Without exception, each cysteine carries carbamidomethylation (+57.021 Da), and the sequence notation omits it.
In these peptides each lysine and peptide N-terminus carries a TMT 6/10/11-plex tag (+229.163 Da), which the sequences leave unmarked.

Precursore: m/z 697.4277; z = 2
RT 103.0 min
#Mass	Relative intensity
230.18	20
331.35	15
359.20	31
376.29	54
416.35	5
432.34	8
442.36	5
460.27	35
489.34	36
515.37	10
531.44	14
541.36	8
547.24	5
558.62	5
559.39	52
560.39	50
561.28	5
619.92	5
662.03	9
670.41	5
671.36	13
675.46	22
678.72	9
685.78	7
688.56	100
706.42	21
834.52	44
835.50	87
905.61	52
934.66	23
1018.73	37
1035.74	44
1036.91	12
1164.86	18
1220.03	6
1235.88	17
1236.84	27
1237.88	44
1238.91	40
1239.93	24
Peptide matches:
- ETVFQALK, probability 99%
PTMs: only the fixed ones
Chemical formula: C59[13C]8H110N12[15N]2O17
Explained intensity: 58%
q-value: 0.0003
Observed mass: 1392.841 Da
Fragment annotation: {"y1": 376.29, "y2": 489.34, "y5": 835.50, "y6": 934.66, "y7": 1035.74, "b1": 359.20, "b2": 460.27, "b3": 559.39, "b4": 706.42, "b5": 834.52, "b6": 905.61, "b7": 1018.73, "y4-H2O": 670.41, "y4-NH3": 671.36, "b2-H2O": 442.36, "b3-H2O": 541.36, "a1": 331.35, "a2": 432.34, "a3": 531.44, "y7 13C": 1036.91}

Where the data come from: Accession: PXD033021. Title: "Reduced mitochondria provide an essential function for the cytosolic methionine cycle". Species sampled: Paratrimastix pyriformis. Recorded for this sample: material: cells; tmt channels: differential centrifugation subcellular fractions (LOPIT). The protein sample was treated with trypsin for digestion. The fragmentation method was CID, and the measurements were made on Orbitrap Fusion. Low-resolution MS/MS; allow 0.5 m/z on fragment masses.